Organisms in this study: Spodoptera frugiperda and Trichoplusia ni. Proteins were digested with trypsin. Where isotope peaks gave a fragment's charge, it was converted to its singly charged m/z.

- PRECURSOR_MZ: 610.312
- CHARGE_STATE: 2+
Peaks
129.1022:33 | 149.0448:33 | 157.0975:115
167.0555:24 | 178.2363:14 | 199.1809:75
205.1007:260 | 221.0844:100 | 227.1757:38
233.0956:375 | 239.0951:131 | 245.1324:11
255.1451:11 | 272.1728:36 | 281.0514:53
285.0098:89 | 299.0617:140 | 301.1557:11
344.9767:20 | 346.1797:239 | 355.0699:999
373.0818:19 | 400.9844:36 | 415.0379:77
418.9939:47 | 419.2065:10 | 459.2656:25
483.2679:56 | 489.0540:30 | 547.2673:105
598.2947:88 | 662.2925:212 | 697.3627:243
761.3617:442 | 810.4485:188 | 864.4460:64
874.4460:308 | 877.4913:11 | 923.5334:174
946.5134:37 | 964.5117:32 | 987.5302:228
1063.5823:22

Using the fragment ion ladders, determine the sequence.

The precursor has m/z 610.312 and charge 2+, which gives a neutral mass of 1218.609 Da.

Reading the y ions from the C-terminus, with water plus a proton (19.018) as the start:
y2 272.1728: +253.1550 = a gap that could be P + R
y3 419.2065: +147.0337 = M(+15.99)
y4 547.2673: +128.0608 = Q
y5 662.2925: +115.0252 = D
y6 761.3617: +99.0692 = V
y7 874.4460: +113.0843 = L/I
y8 987.5302: +113.0842 = L/I
Difference between MH+ and the last y ion: 232.09 = a gap that could be M + T

Series: b; read from: N-terminus; start: a proton (1.007):
b2 233.0956: +232.0883 = a gap that could be M + T
b3 346.1797: +113.0841 = L/I
b4 459.2656: +113.0859 = L/I

The steps fix [232.0883]LLVDQM[+15.9949][253.1550], where a mass stands for residues that they leave open. L stands for leucine or isoleucine, which have the same mass.

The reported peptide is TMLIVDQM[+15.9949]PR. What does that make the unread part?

TM weighs 232.088, for the gap of 232.0883.
PR weighs 253.154, for the gap of 253.1550.
Peptide mass: 1218.610 Da (calculated).

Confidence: 99%
Ions assigned: 199.1809: int. LI-CO | 205.1007: a2 | 227.1757: int. LI | 233.0956: b2 | 245.1324: int. ML | 255.1451: y2-NH3 | 272.1728: y2 | 346.1797: b3 | 419.2065: y3 | 459.2656: b4 | 483.2679: y4-CH4SO | 547.2673: y4 | 598.2947: y5-CH4SO | 662.2925: y5 | 697.3627: y6-CH4SO | 761.3617: y6 | 810.4485: y7-CH4SO | 874.4460: y7 | 923.5334: y8-CH4SO | 987.5302: y8